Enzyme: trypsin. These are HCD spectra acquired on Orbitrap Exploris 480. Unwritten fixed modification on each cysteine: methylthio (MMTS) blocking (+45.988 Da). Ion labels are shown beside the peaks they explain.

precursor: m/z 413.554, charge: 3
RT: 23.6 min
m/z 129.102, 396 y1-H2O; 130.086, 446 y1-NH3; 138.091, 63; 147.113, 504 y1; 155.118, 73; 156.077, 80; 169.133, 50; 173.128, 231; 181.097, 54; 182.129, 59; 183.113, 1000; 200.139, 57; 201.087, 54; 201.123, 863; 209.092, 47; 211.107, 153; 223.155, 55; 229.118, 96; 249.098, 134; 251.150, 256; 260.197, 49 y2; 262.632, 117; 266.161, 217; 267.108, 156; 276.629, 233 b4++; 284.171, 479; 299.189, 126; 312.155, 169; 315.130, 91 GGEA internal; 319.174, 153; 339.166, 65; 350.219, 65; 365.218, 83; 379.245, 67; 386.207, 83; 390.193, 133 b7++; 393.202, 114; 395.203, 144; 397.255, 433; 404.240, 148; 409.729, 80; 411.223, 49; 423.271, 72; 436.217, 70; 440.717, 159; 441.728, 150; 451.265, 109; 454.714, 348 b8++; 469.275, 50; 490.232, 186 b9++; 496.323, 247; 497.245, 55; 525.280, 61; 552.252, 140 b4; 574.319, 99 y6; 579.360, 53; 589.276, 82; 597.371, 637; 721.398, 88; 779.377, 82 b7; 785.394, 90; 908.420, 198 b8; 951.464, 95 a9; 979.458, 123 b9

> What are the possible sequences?
HREEIGGEAIK - 0.98

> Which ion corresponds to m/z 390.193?
The identity of the m/z 390.193 peak is b7++: the first 7 residues (HREEIGG), charge 2+.

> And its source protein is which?
threonine--tRNA ligase (Mp_1g23020, A0AAF6ATB1), residues 79 to 89 (other genes whose proteins hold it: 1).